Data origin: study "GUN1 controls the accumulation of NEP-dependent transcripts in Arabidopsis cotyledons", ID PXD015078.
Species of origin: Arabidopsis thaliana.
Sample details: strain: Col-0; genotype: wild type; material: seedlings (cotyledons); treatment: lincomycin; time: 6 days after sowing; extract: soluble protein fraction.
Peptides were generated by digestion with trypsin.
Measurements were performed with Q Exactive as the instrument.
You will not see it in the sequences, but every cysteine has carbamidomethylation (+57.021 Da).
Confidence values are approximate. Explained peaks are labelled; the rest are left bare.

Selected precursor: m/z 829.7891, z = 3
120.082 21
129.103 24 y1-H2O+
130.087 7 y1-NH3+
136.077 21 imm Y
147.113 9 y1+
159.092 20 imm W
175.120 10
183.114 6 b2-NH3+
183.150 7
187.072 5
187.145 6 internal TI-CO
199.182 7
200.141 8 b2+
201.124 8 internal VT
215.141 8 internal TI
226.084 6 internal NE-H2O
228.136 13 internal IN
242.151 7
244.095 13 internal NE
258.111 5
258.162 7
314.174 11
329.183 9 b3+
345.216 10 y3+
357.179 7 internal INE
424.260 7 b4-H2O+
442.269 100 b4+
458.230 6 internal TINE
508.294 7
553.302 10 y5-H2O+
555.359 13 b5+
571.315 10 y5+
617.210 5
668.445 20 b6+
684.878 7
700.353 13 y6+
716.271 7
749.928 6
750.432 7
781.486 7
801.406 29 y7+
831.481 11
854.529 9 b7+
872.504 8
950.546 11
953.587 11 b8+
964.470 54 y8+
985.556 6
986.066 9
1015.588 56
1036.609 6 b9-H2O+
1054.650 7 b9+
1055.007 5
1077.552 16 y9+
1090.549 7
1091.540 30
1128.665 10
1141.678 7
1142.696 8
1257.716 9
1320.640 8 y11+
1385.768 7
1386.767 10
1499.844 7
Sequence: AKELLIWVTINEIYTEEPPTK
Reliability: 99%
Molecular formula: C116H183N25O35 | Precursor mass error: +5.9 ppm | Bond coverage: 16 of 20 | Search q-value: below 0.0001 | Precursor neutral mass: 2486.345 Da